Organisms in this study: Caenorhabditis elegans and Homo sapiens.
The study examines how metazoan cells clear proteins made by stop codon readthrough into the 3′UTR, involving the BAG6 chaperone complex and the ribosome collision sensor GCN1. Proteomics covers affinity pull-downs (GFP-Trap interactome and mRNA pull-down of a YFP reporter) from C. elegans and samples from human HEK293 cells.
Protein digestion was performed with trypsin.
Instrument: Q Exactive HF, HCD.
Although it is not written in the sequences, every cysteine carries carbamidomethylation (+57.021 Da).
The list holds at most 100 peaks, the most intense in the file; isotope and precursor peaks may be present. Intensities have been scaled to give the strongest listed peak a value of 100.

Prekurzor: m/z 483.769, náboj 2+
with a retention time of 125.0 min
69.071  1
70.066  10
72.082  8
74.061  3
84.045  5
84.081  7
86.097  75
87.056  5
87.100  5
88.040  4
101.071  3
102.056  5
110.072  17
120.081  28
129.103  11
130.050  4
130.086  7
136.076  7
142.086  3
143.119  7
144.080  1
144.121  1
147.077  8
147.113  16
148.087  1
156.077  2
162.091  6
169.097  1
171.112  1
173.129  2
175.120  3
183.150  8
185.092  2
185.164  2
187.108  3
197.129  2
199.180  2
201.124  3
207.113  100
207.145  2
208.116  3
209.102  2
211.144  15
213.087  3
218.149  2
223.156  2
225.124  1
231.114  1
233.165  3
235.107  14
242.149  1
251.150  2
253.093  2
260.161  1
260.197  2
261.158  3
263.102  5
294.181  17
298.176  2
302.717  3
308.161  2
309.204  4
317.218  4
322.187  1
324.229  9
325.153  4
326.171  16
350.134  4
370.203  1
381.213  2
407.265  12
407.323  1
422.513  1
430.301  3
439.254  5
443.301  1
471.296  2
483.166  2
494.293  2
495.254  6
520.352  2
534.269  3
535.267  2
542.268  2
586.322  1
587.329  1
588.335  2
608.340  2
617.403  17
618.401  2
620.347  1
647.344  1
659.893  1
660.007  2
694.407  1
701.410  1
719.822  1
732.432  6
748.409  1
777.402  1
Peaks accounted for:
- 70.066: imm(P)
- 84.081: imm(K-17)
- 86.097: imm(L/I)
- 87.100: imm(L/I) isotope
- 88.040: imm(D)
- 120.081: imm(F)
- 129.103: y1-18
- 130.086: y1-17
- 147.113: y1
- 183.150: internal PI-28
- 185.092: internal DP-28
- 207.113: a2
- 208.116: a2 isotope
- 211.144: internal PI
- 213.087: internal DP
- 233.165: internal IF-28
- 235.107: b2
- 261.158: internal IF
- 263.102: internal FD
- 294.181: y2
- 309.204: y5(2+)
- 324.229: internal PII
- 326.171: internal DPI
- 350.134: b3
- 407.265: y3
- 439.254: internal DPII
- 471.296: internal PIIF
- 520.352: y4
- 617.403: y5
- 732.432: y6
Candidate: SFDPIIFK - very high, 99%
Modifications: none; Calculated mass: 965.5222 Da; Intensity explained: 68%; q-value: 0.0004; Protein: E3 ubiquitin-protein ligase etc-1 (etc-1, O17736); Organism: Caenorhabditis elegans; Observed mass: 965.523 Da; Residues whose order the peaks leave open: S1-F2